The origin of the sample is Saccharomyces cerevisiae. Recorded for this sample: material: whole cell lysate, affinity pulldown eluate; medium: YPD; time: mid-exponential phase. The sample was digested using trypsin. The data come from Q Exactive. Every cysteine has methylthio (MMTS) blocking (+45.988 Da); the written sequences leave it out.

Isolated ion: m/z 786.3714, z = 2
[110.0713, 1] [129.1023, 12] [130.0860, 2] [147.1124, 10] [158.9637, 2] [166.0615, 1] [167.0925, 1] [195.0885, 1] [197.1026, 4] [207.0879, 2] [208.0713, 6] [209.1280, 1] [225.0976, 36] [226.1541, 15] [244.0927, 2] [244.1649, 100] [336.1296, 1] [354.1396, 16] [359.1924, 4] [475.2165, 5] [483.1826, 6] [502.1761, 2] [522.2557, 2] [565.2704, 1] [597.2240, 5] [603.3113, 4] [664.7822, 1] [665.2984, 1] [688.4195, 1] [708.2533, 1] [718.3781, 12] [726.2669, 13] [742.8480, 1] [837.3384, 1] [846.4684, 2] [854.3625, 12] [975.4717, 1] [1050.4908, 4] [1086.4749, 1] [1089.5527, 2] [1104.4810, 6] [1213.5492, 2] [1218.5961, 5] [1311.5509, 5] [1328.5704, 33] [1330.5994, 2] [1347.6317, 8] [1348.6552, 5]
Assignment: SHEENEKPVYDPK
Estimated confidence: 99%
Molecular formula: C68H102N18O25; Calculated mass: 1570.7264 Da; Precursor error: +1.2 ppm; Intensity explained: 91%; Bonds covered: 11 of 12
Annotation: y1 +K 147.1124; y2 +P 244.1649; y3 +D 359.1924; y4 +Y 522.2557; y6 +PV 718.3781; y7 +K 846.4684; y9 +NE 1089.5527; y10 +E 1218.5961; y11 +E 1347.6317; y12^2+ +H 742.8480; b2 +SH 225.0976; b3 +E 354.1396; b4 +E 483.1826; b5 +N 597.2240; b6 +E 726.2669; b7 +K 854.3625; b9 +PV 1050.4908; b10 +Y 1213.5492; b11 +D 1328.5704; y1-18 129.1023; y1-17 130.0860; y2-18 226.1541; y5-18 603.3113; b2-18 207.0879; b3-18 336.1296; b6-18 708.2533; b7-17 837.3384; b11-17 1311.5509; a2 197.1026; internal EN 244.0927; internal PVYD 475.2165; internal EENE 502.1761; H immonium 110.0713